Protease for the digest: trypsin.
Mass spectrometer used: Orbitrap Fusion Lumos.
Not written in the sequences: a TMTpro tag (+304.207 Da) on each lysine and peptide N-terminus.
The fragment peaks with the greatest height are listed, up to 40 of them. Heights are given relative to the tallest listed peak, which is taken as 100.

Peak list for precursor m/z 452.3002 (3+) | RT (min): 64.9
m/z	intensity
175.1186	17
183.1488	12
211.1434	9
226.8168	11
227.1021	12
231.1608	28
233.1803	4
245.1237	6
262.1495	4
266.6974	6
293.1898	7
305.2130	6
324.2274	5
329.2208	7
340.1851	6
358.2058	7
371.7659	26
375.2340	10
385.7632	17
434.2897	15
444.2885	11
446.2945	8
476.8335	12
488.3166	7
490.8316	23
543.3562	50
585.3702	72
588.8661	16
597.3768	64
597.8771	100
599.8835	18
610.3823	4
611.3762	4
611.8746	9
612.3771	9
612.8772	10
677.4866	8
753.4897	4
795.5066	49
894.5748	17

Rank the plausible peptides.
RVPIPIISR - 99%

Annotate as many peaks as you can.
[(175.1186, "y1"), (262.1495, "y2"), (375.2340, "y3"), (488.3166, "y4"), (585.3702, "y5"), (293.1898, "y5^2+"), (795.5066, "y7"), (894.5748, "y8"), (231.1608, "b1^2+"), (329.2208, "b3^2+"), (385.7632, "b4^2+"), (434.2897, "b5^2+"), (490.8316, "b6^2+"), (245.1237, "y2-NH3"), (358.2058, "y3-NH3"), (543.3562, "b2-NH3"), (753.4897, "b4-NH3"), (446.2945, "p-H2O^3+"), (183.1488, "int(PI-CO)"), (211.1434, "int(PI)"), (324.2274, "int(IPI)"), (305.2130, "cleaved tag")]

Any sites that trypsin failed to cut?
1, on the C-terminal side of R1.